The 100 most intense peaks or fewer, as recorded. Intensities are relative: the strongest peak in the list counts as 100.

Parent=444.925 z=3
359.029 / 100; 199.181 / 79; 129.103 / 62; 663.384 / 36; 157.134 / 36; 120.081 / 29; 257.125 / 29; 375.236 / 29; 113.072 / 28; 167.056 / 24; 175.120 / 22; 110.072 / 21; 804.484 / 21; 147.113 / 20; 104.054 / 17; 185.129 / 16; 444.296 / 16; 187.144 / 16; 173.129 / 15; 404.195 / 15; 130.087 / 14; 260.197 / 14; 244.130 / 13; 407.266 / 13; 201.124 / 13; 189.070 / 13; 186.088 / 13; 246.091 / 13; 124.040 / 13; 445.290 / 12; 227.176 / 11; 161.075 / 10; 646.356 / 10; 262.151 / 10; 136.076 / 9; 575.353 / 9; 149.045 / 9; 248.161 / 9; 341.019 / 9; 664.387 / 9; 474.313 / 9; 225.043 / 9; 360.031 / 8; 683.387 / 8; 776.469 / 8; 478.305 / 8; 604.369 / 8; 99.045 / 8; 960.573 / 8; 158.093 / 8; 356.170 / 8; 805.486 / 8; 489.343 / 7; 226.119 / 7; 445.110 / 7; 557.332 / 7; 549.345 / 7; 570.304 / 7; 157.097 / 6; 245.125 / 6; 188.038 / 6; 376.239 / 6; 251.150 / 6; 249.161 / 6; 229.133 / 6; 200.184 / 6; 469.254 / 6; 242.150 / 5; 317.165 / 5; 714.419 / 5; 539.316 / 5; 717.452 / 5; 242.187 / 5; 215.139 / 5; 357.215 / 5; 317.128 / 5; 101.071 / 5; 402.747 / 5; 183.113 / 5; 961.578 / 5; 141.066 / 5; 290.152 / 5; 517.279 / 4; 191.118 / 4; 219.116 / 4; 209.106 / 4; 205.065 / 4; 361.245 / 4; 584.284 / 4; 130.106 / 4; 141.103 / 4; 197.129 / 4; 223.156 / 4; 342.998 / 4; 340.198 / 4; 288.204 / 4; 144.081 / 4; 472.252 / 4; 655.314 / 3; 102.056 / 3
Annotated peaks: 147.11 y(1), 248.16 y(2), 361.25 y(3), 489.34 y(4), 604.37 y(5), 717.45 y(6), 804.48 y(7), 402.75 y(7)^2, 960.57 y(9), 185.13 b(2), 242.15 b(3), 129.10 y(1)-H2O, 130.09 y(1)-NH3, 157.13 a(2), 104.05 Imm-M, 130.11 y(1)-H2O+i, 805.49 y(7)+i, 961.58 y(9)+i
Proposed peptide: LAGMGVSIDKLTK [99%]
Calculated mass: 1331.7483 Da
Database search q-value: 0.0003
Source protein: Adenosylhomocysteinase (ahcY, A0A0K2G8F8)
Residues: 393-405

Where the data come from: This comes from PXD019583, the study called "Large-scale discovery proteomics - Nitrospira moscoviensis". The sample originates from Nitrospira moscoviensis. Experimental condition: strain: M-1; genome: NZ_CP011801.1; material: cells; medium: NOB mineral salts medium with nitrite; setting: membrane bioreactor, steady state; extract: membrane protein fraction (DDM solubilised). Enzyme used for proteolysis: trypsin. Spectra from Q Exactive.